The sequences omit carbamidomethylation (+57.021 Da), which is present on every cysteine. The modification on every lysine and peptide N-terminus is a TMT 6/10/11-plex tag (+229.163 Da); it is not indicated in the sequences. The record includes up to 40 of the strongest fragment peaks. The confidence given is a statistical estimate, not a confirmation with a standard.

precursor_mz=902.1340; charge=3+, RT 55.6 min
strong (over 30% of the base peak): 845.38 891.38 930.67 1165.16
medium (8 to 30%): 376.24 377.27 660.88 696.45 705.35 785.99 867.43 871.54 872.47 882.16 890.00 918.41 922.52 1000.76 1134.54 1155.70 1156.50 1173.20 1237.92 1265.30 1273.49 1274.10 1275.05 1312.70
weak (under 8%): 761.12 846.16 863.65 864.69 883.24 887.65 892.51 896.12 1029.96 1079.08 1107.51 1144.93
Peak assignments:
376.24 → y1+ +K
705.35 → y4+ +TLD
1156.50 → y8+
930.67 → y15++
1144.93 → y19++
1000.76 → b17++
1107.51 → b19++ +TL
1165.16 → b20++ +D
1079.08 → y18-H2O++
845.38 → b6+ or y13++
896.12 → precursor-H2O+++
377.27 → y1+ isotope
Call: SVNSLDGLASVLYPGCDTLDK with a sodium ion in place of a proton (+21.982 Da); the site is not settled, 40%
Measured neutral mass: 2703.380 Da

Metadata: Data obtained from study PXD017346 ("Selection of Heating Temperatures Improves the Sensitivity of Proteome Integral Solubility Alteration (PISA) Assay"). Biological source: Homo sapiens. Recorded for this sample: material: cell line lysate. Proteins were cut into peptides with trypsin. Which instrument and fragmentation? Orbitrap Fusion and CID. MS2 resolution: low (0.5 m/z tolerance).